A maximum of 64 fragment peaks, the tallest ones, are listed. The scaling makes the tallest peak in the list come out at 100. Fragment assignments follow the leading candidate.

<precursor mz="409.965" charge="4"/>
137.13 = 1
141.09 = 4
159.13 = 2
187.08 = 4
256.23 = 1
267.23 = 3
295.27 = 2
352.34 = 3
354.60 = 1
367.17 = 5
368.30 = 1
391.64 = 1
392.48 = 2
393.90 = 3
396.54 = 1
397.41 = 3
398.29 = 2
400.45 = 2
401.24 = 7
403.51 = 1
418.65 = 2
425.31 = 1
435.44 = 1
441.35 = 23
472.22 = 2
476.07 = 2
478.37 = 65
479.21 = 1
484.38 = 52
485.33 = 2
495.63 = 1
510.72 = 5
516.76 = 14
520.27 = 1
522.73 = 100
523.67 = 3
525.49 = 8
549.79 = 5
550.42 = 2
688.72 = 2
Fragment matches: y9++ = 549.79 | y11+++ +SK[+8.0142] = 441.35 | y12+++ +E = 484.38 | y13+++ +D = 522.73 | b2+ +AD = 187.08 | b7++ = 401.24 | y12-H2O+++ = 478.37 | y13-H2O+++ = 516.76
Match: ADESK[+8.0142]FDQFK[+8.0142]GNVK[+8.0142]
Confidence: confident
Mods: a heavy SILAC label on K5, a heavy SILAC label on K10 and a heavy SILAC label on K14
Molecular formula: C53[13C]18H109N13[15N]6O24
Calculated monoisotopic mass: 1635.8319 Da
Explained intensity: 79%
Cleavages seen: 5 of 13
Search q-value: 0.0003
From protein: UPF0337 protein SAV1625 (SAV1625, Q99TM4)
Observed mass: 1635.831 Da
Order taken from the database: S4-K5, F6-D7, Q8-K14

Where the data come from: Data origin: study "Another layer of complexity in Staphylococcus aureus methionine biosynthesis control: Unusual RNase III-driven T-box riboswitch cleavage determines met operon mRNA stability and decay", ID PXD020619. The sample material stems from Staphylococcus aureus subsp. aureus str. Newman. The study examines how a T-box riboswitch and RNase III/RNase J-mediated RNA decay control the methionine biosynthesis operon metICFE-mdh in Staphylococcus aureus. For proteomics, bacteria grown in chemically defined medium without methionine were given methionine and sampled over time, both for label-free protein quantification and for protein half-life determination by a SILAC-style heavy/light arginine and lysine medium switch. Proteins were cut into peptides with trypsin. Fragmentation: CID. The fragment scans are low resolution (about ±0.5 m/z).